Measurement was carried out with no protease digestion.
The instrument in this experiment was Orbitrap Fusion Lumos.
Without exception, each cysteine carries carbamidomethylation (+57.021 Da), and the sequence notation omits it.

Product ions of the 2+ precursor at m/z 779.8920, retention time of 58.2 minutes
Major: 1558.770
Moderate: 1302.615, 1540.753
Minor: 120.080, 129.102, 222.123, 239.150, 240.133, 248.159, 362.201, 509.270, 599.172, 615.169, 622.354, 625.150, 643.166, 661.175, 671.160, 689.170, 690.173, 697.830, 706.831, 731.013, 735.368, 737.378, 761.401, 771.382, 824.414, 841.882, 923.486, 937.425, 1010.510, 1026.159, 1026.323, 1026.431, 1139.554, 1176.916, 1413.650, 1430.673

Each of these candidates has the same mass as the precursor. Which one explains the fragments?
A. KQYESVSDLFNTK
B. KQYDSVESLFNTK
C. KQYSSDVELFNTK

A, i.e. KQYESVSDLFNTK. Matched fragment ions of the b and y series: 14 for A, 9 for B and 9 for C.

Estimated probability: 0.99
Annotated peaks: y2 = 248.16; y3 = 362.20; y4 = 509.27; y5 = 622.35; y6 = 737.38; y7 = 824.41; y8 = 923.49; y9 = 1010.51; y10 = 1139.55; y11 = 1302.62; y12 = 1430.67; b6 = 735.37; b8 = 937.43; b12²⁺ = 706.83; y1-H2O = 129.10; y12-NH3 = 1413.65; b2-H2O = 239.15; b2-NH3 = 240.13; b12-H2O²⁺ = 697.83; prec-NH3²⁺ = 771.38; prec = 1558.77; imm F = 120.08